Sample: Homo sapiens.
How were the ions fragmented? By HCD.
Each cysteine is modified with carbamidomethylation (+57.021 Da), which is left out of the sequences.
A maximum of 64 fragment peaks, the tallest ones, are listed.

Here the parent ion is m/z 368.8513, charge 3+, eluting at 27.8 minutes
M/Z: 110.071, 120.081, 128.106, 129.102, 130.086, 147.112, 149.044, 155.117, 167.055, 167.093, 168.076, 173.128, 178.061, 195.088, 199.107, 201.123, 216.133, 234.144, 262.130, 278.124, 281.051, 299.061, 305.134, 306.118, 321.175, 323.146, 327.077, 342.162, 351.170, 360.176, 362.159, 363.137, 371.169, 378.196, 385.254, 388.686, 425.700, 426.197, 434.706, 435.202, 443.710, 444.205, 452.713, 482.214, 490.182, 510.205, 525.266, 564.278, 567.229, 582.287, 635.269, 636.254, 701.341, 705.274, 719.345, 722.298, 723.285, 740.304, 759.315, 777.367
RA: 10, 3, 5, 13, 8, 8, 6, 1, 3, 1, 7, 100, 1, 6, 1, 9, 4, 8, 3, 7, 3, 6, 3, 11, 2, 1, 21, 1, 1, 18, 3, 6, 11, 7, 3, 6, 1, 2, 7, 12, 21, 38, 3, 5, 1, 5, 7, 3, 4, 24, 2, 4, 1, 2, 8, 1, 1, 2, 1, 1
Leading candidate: SLQGHGFGSSK
Chance of being right: 99%
Modified residues: none
Chemical formula: C47H73N15O16
Mass error: -3.5 ppm
Intensity explained: 67%
Protein: Docking protein 6 (DOK6, Q6PKX4)
Taxon: Homo sapiens
Observed mass: 1103.532 Da
Residues the ladder does not order: S1-L2
Identified fragments:
110.071 → imm(H)
120.081 → imm(F)
129.102 → y1-H2O
130.086 → y1-NH3
147.112 → y1
167.093 → int(GH-CO)
173.128 → a2
195.088 → int(GH)
201.123 → b2
216.133 → y2-H2O
234.144 → y2
321.175 → y3
323.146 → int(QGH)
351.170 → y7-H2O²⁺
360.176 → y7²⁺
378.196 → y4
388.686 → y8²⁺
443.710 → y9-H2O²⁺
444.205 → y9-NH3²⁺
452.713 → y9²⁺
525.266 → y5
564.278 → y6-H2O
582.287 → y6
701.341 → y7-H2O
719.345 → y7